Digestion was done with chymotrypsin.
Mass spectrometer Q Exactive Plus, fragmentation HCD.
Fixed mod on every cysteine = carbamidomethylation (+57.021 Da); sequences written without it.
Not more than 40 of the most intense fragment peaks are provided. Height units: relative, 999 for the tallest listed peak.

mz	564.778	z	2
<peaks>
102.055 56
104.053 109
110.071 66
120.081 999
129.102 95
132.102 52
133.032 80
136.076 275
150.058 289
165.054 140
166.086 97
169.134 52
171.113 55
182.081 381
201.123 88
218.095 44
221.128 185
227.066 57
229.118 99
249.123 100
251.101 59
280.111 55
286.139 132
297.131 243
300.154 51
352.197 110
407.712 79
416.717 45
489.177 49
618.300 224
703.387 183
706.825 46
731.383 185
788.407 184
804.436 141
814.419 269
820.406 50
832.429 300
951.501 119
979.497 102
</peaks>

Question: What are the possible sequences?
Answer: SPRYNITFM
Probability: 0.99

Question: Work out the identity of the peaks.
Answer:
104.05  Imm-M
120.08  Imm-F
136.08  Imm-Y
150.06  y1+
221.13  int. TF-CO
249.12  int. TF
407.71  b7-H2O++
416.72  b7++
618.30  b5+
703.39  a6+
731.38  b6+
804.44  a7+
814.42  b7-H2O+
832.43  b7+
951.50  a8+
979.50  b8+

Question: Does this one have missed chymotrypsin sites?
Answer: n = 2; after Y4 and F8.

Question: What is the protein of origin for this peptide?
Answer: Histone deacetylase 11 (HDAC11, Q96DB2), residues 21 to 29.